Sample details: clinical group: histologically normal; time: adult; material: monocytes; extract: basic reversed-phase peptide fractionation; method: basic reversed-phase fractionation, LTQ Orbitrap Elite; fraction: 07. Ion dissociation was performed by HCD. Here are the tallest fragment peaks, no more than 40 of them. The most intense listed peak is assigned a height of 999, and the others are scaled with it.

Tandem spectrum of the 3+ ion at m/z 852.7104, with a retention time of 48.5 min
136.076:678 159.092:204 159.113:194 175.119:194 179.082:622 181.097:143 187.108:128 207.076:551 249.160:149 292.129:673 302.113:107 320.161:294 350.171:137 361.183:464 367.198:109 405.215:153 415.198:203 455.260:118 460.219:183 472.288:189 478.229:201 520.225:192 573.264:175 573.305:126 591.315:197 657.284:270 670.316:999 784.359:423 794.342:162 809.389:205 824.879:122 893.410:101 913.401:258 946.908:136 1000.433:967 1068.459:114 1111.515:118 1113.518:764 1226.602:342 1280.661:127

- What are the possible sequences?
  * (carb)-YLTGWDESQANHFAVHHDEEK (99%)

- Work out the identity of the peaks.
  136.076 (Imm-Y), 179.082 (a1), 207.076 (b1), 320.161 (b2), 657.284 (y5), 159.092 (Imm-W), 478.229 (b4), 520.225 (y4), 460.219 (b4-H2O), 794.342 (y6), 946.908 (y16^2+), 824.879 (y14^2+), 1111.515 (y9), 1068.459 (y18^2+), 893.410 (y7)

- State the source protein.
  NADPH oxidase 2 (CYBB, P04839), residues 479 to 499.

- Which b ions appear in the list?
  b1, b2 and b4.